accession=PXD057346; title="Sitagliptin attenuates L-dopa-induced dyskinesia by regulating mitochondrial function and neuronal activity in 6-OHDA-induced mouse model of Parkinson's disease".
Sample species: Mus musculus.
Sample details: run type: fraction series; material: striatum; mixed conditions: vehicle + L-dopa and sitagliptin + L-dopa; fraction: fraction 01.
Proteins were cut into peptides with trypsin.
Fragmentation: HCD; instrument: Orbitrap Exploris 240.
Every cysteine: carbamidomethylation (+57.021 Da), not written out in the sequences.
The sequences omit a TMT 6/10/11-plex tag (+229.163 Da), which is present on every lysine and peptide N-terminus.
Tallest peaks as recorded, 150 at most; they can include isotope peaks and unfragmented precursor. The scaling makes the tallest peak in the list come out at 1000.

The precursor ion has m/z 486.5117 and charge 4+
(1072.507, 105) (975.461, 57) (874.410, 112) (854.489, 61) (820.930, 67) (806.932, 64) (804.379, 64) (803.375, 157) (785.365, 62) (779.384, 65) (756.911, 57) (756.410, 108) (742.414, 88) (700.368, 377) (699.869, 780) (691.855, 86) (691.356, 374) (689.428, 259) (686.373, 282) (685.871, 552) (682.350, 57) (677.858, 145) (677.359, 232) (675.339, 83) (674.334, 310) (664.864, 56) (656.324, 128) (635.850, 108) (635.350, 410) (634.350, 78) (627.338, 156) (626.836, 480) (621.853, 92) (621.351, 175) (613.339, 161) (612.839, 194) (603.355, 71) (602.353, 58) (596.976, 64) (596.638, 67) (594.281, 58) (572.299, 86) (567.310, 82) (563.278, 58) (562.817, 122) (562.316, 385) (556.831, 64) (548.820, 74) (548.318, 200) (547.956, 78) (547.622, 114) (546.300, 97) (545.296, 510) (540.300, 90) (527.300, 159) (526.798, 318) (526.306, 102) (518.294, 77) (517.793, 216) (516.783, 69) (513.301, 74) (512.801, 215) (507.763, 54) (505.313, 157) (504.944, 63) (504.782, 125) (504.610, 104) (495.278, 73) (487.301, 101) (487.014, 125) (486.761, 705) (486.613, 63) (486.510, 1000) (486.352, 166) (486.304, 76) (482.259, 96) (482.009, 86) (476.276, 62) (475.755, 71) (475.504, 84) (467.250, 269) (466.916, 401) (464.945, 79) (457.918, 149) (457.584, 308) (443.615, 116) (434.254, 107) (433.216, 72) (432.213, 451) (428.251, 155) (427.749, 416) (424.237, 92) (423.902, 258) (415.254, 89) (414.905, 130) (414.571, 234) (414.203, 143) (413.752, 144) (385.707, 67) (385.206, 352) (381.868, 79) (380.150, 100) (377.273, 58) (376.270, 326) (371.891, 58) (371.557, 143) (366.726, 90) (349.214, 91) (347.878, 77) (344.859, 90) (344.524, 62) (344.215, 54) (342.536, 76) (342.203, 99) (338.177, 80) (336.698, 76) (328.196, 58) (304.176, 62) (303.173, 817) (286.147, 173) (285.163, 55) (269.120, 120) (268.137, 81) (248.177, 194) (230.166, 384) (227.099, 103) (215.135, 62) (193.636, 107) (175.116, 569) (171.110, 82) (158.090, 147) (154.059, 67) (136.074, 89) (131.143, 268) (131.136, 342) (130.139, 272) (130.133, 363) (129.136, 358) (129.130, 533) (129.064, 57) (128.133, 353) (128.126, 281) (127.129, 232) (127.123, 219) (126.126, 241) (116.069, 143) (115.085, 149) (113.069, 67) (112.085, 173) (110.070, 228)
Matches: {"RLSQ(deam)RPTAEELEQR": 0.50, "RLSQR(cit)PTAEELEQR": 0.45}
Labelled peaks, assuming the first:
imm. R-NH3 112.09
tag reporter 126.13
tag reporter 127.12
tag reporter 127.13
tag reporter 128.13
tag reporter 128.13
tag reporter 129.13
tag reporter 129.14
tag reporter 130.13
tag reporter 130.14
tag reporter 131.14
tag reporter 131.14
y1-NH3 158.09
y1 175.12
b1(2+) 193.64
cleaved tag 230.17
y2-H2O 285.16
y2-NH3 286.15
y2 303.17
y2 M+1 304.18
y3-H2O 414.20
b9(3+) 423.90
b9(3+) M+1 424.24
b5-NH3(2+) 427.75
b5-NH3(2+) M+1 428.25
y3 432.21
y3 M+1 433.22
b10(3+) 466.92
b10(3+) M+1 467.25
b6-NH3(2+) 476.28
prec-H2O(4+) 482.01
prec-NH3(4+) 482.26
prec(4+) 486.51
prec(4+) M+1 486.76
prec(4+) M+2 487.01
b11(3+) 504.61
b11(3+) M+1 504.94
b7-H2O(2+) 526.31
b7-NH3(2+) 526.80
b7-NH3(2+) M+1 527.30
y4 545.30
y4 M+1 546.30
b12(3+) 547.62
b12(3+) M+1 547.96
b8-NH3(2+) 562.32
b8-NH3(2+) M+1 562.82
b9-NH3(2+) 626.84
b9-NH3(2+) M+1 627.34
b9(2+) 635.35
b9(2+) M+1 635.85
y5-H2O 656.32
y5 674.33
y5 M+1 675.34
b10-NH3(2+) 691.36
b10-NH3(2+) M+1 691.86
b10(2+) 699.87
b10(2+) M+1 700.37
b11(2+) 756.41
b11(2+) M+1 756.91
y13(2+) 779.38
y6-H2O 785.37
y6 803.38
y6 M+1 804.38
b12(2+) 820.93
b5-NH3 854.49
y7 874.41
y8 975.46
y9 1072.51